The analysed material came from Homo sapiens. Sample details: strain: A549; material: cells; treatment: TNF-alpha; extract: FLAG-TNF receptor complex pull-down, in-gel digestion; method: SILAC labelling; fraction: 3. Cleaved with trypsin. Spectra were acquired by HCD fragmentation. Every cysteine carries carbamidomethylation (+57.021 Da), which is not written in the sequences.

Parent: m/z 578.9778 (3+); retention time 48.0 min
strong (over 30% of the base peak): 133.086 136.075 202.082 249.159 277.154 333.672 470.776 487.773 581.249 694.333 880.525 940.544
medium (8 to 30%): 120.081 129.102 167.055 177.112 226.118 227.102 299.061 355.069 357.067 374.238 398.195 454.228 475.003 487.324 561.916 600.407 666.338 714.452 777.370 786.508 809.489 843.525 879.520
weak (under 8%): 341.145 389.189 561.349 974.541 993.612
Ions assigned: 940.544 [y8], 694.333 [b6], 581.249 [b5], 470.776 [y8 2+], 777.370 [b7-H2O], 454.228 [int. PENI], 398.195 [b7 2+], 714.452 [y6], 374.238 [y3], 487.324 [y4], 129.102 [y1-H2O], 666.338 [a6], 600.407 [y5], 389.189 [b7-H2O 2+], 341.145 [int. PEN]
Likeliest peptide: (+42.01)-MVHGNITPENIILNK, probability 99%
PTMs: acetylation on the N-terminus; Error: -1.1 ppm; Intensity explained: 33%; Organism: Homo sapiens; Order not shown by the fragments: M1-N5, P8-E9, L13-K15